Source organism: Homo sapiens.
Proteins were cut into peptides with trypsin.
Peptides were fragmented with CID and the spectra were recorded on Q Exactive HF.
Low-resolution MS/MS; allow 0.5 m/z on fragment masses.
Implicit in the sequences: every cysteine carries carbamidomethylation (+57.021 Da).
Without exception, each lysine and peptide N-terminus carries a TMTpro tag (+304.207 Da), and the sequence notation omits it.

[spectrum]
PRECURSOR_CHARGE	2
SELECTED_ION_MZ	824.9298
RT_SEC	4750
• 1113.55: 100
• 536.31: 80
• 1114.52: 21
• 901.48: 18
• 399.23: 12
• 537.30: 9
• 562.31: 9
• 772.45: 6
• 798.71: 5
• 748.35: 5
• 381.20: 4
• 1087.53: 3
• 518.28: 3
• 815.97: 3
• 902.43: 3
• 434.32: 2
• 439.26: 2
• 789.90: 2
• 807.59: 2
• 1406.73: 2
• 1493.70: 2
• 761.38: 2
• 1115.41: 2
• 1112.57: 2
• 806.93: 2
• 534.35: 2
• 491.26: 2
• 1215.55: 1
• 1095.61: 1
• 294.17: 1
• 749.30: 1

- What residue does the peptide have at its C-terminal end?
  H, histidine.

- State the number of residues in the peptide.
  Residues: 13.

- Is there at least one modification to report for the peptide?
  Negative.

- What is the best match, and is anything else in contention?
  #1 EGAPIEPDPPVSH, 0.99

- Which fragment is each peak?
  b8+	1113.55
y5+	536.31
b8+ M+1	1114.52
b6+	901.48
y5+ M+1	537.30
b3+	562.31
b5+	772.45
y7+	748.35
y10+	1087.53
y5-H2O+	518.28
p-H2O++	815.97
b6+ M+1	902.43
b1+	434.32
y4+	439.26
b11+	1406.73
b12+	1493.70
a3+	534.35
b2+	491.26
y12+	1215.55
b8-H2O+	1095.61
y7+ M+1	749.30

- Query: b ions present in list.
  b1, b2, b3, b5, b6, b8, b11 and b12.